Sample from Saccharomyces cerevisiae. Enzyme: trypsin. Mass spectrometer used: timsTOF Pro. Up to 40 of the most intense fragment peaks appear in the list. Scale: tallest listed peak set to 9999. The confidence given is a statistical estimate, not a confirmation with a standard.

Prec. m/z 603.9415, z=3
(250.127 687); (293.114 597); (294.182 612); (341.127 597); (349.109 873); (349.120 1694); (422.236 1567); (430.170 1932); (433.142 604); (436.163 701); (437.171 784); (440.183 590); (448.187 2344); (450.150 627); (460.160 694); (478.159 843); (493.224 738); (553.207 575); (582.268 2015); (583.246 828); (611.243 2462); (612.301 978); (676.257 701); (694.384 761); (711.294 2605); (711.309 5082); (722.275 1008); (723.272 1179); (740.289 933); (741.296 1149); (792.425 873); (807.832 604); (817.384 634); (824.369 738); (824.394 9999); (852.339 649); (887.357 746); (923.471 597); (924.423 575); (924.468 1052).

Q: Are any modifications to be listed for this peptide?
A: Yes. Mods: carbamidomethylation on C1 and carbamidomethylation on C11.

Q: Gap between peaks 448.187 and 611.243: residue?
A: A residue mass of 163.063, that of tyrosine (Y), matches the observed gap of 163.056.

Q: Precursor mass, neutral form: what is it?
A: It comes to 1808.803 Da, via (m/z − 1.00728) × 3.

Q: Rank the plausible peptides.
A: C(+57.02)STVYEFVLEC(+57.02)FQK (secure, 99%)

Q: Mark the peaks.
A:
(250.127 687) ?; (293.114 597) internal-YE; (294.182 612) ?; (341.127 597) ?; (349.109 873) ?; (349.120 1694) b3+; (422.236 1567) y3+; (430.170 1932) b4-H2O+; (433.142 604) ?; (436.163 701) internal-C(+57.02)FQ; (437.171 784) ?; (440.183 590) internal-YEF; (448.187 2344) b4+; (450.150 627) ?; (460.160 694) ?; (478.159 843) ?; (493.224 738) internal-TVYE; (553.207 575) ?; (582.268 2015) y4+; (583.246 828) ?; (611.243 2462) b5+; (612.301 978) ?; (676.257 701) ?; (694.384 761) ?; (711.294 2605) ?; (711.309 5082) y5+; (722.275 1008) b6-H2O+; (723.272 1179) ?; (740.289 933) b6+; (741.296 1149) ?; (792.425 873) ?; (807.832 604) ?; (817.384 634) ?; (824.369 738) ?; (824.394 9999) y6+; (852.339 649) ?; (887.357 746) b7+; (923.471 597) y7+; (924.423 575) ?; (924.468 1052) ?.

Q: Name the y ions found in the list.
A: y3, y4, y5, y6 and y7.

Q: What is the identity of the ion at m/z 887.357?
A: Identity of m/z 887.357: b7+ - the first 7 residues (CSTVYEF), charge 1+.